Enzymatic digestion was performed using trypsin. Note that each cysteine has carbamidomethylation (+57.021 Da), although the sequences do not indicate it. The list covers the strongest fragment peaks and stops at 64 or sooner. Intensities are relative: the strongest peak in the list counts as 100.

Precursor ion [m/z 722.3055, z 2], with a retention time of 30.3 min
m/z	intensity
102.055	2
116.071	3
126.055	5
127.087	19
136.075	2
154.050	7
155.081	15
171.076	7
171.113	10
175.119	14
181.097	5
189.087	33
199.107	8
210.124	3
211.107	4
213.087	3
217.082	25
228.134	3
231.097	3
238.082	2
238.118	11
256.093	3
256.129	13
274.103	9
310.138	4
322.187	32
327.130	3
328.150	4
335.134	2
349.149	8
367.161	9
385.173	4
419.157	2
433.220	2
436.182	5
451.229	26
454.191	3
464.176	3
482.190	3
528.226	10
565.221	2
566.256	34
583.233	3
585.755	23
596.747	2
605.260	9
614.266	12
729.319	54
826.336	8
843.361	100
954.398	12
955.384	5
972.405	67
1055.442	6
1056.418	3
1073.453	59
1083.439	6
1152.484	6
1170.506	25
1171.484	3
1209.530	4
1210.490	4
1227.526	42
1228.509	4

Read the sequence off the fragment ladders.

Precursor (2+) at m/z 722.3055: neutral mass 1442.596 Da.

y-ion series, C-terminus onward, starting at 19.018 (water plus a proton):
y1 175.119: +156.101 = R
y2 322.187: +147.068 = F
y3 451.229: +129.042 = E
y4 566.256: +115.027 = D
y5 729.319: +163.063 = Y
y6 843.361: +114.042 = N
y7 972.405: +129.044 = E
y8 1073.453: +101.048 = T
y9 1170.506: +97.053 = P
y10 1227.526: +57.020 = G
Final y -> MH+: 216.08 = a mass that would fit D + T, or E + S

b series | from N-terminus | start H+ (1.007):
b2 217.082: +216.075 = a mass that would fit D + T, or E + S
b3 274.103: +57.021 = G

These singly charged ions give only part of the sequence: <gap 216.075>GPTENYDEFR.

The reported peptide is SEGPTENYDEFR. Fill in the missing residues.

SE weighs 216.075, for the gap of 216.075.
Its calculated mass is 1442.595 Da, and the precursor gives 1442.596.

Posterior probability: 99%
Matched peaks: 102.055 is Imm-E, 127.087 is int. GP-CO, 136.075 is Imm-Y, 155.081 is int. GP, 171.113 is int. PT-CO, 175.119 is y1, 181.097 is int. PT-H2O, 189.087 is a2, 199.107 is int. PT, 213.087 is int. TE-H2O, 217.082 is b2, 231.097 is int. TE, 238.118 is int. GPT-H2O, 256.093 is b3-H2O, 256.129 is int. GPT, 274.103 is b3, 310.138 is int. PTE-H2O, 322.187 is y2, 328.150 is int. PTE, 385.173 is int. EGPT, 433.220 is y3-H2O, 451.229 is y3, 454.191 is b5-H2O, 528.226 is y8-H2O(2+), 566.256 is y4, 583.233 is b6-H2O, 585.755 is y9(2+), 605.260 is y10-H2O(2+), 614.266 is y10(2+), 729.319 is y5, 826.336 is y6-NH3, 843.361 is y6, 954.398 is y7-H2O, 955.384 is y7-NH3, 972.405 is y7, 1055.442 is y8-H2O, 1056.418 is y8-NH3, 1073.453 is y8, 1152.484 is y9-H2O, 1170.506 is y9, 1210.490 is y10-NH3, 1227.526 is y10